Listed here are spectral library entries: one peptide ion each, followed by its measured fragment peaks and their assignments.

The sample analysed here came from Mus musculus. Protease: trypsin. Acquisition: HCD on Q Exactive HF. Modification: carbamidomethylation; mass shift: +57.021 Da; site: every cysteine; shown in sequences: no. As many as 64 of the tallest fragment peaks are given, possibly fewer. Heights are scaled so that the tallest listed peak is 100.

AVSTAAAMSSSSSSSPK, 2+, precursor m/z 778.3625
129.102 17 y1-H2O
135.965 8
143.081 8 int. AA
143.117 79 a2
147.113 12 y1
162.042 7
167.319 7
171.075 42
171.112 58 b2
173.091 10 int. TA
173.870 8
197.128 9
222.029 34
226.154 11 y2-H2O
240.134 15 b3-H2O
242.113 35 int. STA-H2O
243.108 9
244.128 10 int. TAA
244.164 45 y2
258.143 10 b3
260.122 11 int. STA
313.148 16
313.185 10 y3-H2O
323.169 15
331.158 27 int. STAA
331.197 32 y3
341.180 28 b4-H2O
366.176 11
384.181 28
393.459 8
394.208 13
402.196 15
412.216 10 b5-H2O
465.240 9
505.256 11 y5
679.313 9 y7
735.405 10
766.354 42 y8
767.376 13
853.393 78 y9
854.385 9
966.410 9 y10-H2O
984.422 100 y10
1055.465 88 y11
1126.500 86 y12
1127.489 29
1197.521 18 y13
1298.590 9 y14
1385.617 10 y15
1526.932 9
Assignment confidence: very strong, 99%